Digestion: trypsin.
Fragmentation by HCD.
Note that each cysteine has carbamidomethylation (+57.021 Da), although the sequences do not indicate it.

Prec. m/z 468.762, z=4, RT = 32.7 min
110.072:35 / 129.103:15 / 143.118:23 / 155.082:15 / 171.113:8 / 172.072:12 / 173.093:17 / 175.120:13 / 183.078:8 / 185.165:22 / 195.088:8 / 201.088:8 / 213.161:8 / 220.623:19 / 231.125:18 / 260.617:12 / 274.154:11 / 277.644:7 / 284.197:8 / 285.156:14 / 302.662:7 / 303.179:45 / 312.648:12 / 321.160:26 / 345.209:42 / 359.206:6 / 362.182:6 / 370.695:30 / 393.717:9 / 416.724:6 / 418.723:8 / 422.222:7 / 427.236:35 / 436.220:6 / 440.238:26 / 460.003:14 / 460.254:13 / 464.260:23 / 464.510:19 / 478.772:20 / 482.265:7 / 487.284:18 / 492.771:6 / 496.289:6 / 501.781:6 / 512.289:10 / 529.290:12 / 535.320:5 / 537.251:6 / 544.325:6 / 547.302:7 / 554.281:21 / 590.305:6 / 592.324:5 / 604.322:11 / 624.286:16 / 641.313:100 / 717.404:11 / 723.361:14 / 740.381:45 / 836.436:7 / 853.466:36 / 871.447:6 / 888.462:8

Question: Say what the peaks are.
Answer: {"imm. H": 110.072, "internal AV-CO": 143.118, "internal AV": 171.113, "internal NG": 172.072, "a_2": 173.093, "y_1": 175.120, "b_2-H2O": 183.078, "internal LV-CO": 185.165, "internal HG": 195.088, "b_2": 201.088, "internal LV": 213.161, "y_4++": 220.623, "b_5-H2O++": 274.154, "y_5++": 277.644, "internal GIL": 284.197, "internal GLN": 285.156, "b_6-H2O++": 302.662, "y_3": 303.179, "y_6-NH3++": 312.648, "y_6++": 321.160, "b_7-H2O++": 359.206, "y_7-NH3++": 362.182, "y_7++": 370.695, "b_8-NH3++": 416.724, "y_8-NH3++": 418.723, "y_8++": 427.236, "y_4": 440.238, "prec-H2O++++": 464.260, "prec-NH3++++": 464.510, "y_14+++": 482.265, "y_10++": 512.289, "y_5-NH3": 537.251, "b_5-H2O": 547.302, "y_5": 554.281, "b_6-H2O": 604.322, "y_6-NH3": 624.286, "y_6": 641.313, "b_7-H2O": 717.404, "y_7-NH3": 723.361, "y_7": 740.381, "y_8-NH3": 836.436, "y_8": 853.466}

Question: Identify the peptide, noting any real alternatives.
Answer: EAVKHGLNGILVSNHGAR, 0.99

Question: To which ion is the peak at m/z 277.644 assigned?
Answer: The annotation at m/z 277.644 is y_5++, which stands for the last 5 residues (NHGAR), charge 2+.